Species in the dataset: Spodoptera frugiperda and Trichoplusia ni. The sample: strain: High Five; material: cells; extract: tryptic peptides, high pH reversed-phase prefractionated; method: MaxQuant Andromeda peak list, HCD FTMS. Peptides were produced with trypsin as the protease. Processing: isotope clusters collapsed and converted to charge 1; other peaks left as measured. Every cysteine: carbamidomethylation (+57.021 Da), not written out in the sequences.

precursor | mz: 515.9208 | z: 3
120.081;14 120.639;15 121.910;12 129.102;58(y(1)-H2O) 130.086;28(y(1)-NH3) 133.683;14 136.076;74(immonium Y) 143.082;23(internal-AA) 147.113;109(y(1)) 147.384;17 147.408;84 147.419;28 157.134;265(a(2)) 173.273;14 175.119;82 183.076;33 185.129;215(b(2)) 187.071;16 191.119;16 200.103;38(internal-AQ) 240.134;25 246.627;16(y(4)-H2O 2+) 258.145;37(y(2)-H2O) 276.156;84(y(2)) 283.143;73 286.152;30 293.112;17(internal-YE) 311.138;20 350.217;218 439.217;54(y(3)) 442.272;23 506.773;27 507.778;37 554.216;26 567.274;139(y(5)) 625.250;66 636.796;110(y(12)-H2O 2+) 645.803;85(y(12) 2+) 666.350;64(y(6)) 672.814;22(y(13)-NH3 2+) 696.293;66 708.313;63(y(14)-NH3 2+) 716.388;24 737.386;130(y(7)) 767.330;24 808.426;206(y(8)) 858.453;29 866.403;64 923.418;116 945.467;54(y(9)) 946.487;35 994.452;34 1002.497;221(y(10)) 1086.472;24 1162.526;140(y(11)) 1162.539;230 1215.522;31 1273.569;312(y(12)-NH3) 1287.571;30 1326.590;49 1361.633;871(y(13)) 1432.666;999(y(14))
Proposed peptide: IAAQCGHAAVGAYEK
Certainty: secure
Modifications: only the fixed ones
Chemical formula: C66H104N20O21S
Intensity explained: 73%
Backbone bonds with an ion: 13 of 14
Organism: Trichoplusia ni
Order not shown by the fragments: G11-A12